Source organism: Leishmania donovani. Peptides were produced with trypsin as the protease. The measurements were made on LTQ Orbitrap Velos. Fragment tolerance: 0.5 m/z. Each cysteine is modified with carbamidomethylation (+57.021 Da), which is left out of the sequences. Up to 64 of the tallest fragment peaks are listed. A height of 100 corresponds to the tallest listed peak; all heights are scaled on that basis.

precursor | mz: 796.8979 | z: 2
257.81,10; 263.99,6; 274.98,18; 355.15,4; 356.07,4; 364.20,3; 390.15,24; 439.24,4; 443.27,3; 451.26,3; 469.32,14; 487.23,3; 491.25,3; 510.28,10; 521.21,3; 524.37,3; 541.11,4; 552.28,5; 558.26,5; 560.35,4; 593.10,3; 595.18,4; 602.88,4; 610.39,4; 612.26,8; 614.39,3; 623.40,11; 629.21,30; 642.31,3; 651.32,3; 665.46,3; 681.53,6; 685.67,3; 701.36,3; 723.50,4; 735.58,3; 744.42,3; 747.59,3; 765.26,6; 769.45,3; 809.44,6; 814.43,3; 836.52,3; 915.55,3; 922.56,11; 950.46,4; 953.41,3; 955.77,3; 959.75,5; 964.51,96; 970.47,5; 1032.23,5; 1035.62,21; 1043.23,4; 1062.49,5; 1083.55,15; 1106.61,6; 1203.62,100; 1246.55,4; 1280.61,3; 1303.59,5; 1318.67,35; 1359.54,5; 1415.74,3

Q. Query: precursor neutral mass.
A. First m/z − 1.00728, then × 2: 1591.781 Da.

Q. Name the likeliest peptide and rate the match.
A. {"NCDPAAPLMLYISK": "confident"}

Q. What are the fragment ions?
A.
274.98  b2
390.15  b3
469.32  b4-H2O
487.23  b4
510.28  y4
541.11  b5-NH3
558.26  b5
612.26  b6-NH3
623.40  y5
629.21  b6
953.41  b9-NH3
964.51  y8
970.47  b9
1035.62  y9
1083.55  b10
1106.61  y10
1203.62  y11
1246.55  b11
1318.67  y12
1359.54  b12

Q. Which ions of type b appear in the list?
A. b2, b3, b4, b5, b6, b9, b10, b11 and b12.

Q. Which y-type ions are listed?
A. y4, y5, y8, y9, y10, y11 and y12.

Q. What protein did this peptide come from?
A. Elongation factor 2 (CGC20_29810, A0A3Q8IIX7), residues 371 to 384; it is shared, with other genes numbering 6.